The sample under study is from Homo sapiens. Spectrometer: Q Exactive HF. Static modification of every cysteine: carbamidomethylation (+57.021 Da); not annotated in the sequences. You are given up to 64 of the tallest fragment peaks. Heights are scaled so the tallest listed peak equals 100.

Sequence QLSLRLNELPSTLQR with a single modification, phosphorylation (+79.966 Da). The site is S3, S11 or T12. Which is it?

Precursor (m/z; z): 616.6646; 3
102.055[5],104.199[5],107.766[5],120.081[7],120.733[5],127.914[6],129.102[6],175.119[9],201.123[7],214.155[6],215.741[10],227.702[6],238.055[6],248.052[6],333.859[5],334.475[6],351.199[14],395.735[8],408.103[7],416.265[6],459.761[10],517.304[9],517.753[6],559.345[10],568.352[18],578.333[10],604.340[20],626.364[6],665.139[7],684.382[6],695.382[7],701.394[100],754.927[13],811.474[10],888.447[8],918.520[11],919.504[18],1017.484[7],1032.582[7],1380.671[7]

The peptide is QLS(ph)LRLNELPSTLQR; the site is S3. Placement on S3 fits y6^2+ at 351.199, y5 at 604.340 and y6 at 701.394; placement on S11 does not. Modification at S3 explains y6^2+ at 351.199, y5 at 604.340 and y6 at 701.394; modification at T12 does not.

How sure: secure, 99%
Annotated peaks:
102.055 → Imm-E
175.119 → y1
214.155 → a2
351.199 → y6^2+
416.265 → y3
517.304 → y4
517.753 → b8^2+
604.340 → y5
701.394 → y6
754.927 → y13-H3PO4^2+
811.474 → y14-H3PO4^2+
1017.484 → b8-NH3